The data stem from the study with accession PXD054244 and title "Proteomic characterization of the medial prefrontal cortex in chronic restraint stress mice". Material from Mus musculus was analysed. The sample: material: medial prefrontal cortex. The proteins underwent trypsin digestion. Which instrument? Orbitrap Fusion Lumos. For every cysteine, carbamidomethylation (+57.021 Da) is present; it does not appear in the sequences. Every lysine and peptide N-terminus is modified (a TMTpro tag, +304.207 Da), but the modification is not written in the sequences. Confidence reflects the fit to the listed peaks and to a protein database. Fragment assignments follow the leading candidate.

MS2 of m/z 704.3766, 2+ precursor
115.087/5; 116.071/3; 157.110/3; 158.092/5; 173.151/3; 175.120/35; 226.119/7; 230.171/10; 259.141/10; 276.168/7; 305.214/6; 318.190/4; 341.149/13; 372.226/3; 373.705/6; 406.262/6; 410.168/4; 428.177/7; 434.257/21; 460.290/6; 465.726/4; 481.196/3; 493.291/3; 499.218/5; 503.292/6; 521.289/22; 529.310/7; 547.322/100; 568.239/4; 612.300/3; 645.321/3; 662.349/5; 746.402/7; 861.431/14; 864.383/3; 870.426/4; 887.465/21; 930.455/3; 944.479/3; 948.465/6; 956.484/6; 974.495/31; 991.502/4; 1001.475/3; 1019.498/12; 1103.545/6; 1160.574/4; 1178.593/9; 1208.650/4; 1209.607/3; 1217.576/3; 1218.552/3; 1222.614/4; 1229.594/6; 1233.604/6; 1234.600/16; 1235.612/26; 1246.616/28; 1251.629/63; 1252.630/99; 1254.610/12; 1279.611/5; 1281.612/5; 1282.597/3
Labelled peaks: 157.11 [y1-H2O], 158.09 [y1-NH3], 175.12 [y1], 226.12 [int. PQ], 259.14 [y2-NH3], 276.17 [y2], 305.21 [cleaved tag], 341.15 [int. PQD], 372.23 [y3-NH3], 406.26 [a1], 428.18 [int. SPQD], 434.26 [b1], 460.29 [y4], 493.29 [a2], 499.22 [int. PQDSA], 521.29 [b2], 529.31 [y5-H2O], 547.32 [y5], 612.30 [int. PQDSAI], 645.32 [y6-NH3], 662.35 [y6], 746.40 [b4], 861.43 [b5], 870.43 [y8-NH3], 887.47 [y8], 930.46 [b6-H2O], 948.47 [b6], 956.48 [y9-H2O], 974.50 [y9], 991.50 [a7], 1019.50 [b7]
Sequences that fit:
- ESPQDSAITR - confident
Mods: only the fixed ones
Calculated mass: 1406.7326 Da
Mass error: +4.3 ppm
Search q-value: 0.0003
Neutral mass: 1406.739 Da